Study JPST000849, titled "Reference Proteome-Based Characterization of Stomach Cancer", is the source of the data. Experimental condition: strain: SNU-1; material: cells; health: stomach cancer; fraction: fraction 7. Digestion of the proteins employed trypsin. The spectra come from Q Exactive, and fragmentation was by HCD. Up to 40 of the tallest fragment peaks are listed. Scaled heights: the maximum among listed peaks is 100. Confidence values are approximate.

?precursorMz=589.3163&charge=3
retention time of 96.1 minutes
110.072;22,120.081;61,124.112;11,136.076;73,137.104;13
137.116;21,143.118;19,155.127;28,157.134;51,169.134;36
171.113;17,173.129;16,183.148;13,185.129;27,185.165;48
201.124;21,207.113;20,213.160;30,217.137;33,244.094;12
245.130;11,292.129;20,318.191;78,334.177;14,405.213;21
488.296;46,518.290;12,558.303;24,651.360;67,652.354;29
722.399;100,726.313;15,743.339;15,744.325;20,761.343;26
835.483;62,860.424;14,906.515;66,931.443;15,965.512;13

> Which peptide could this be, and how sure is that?
* LMNETTAVALAYGIYK[+8.0142] (very strong)

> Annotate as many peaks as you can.
mz,ion
722.399,y(6)
318.191,y(2)
136.076,immonium Y
651.360,y(5)
906.515,y(8)
835.483,y(7)
157.134,internal-AL-CO
488.296,y(4)
217.137,a(2)
155.127,y(1)
185.129,internal-AL
761.343,b(7)
137.116,y(1)-H2O
405.213,internal-LAYG
744.325,b(7)-NH3
292.129,internal-AYG
143.118,internal-AV-CO
171.113,internal-AV
743.339,b(7)-H2O
931.443,b(9)
860.424,b(8)
334.177,internal-YGI
244.094,internal-NE
245.130,b(2)

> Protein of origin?
Heat shock 70 kDa protein 4L (HSPA4L, O95757), residues 170 to 185 (shared; other genes: 1).

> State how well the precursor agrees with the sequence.
Error in ppm: +3.3 (calculated m/z 589.3143).

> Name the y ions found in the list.
y1, y2, y4, y5, y6, y7 and y8.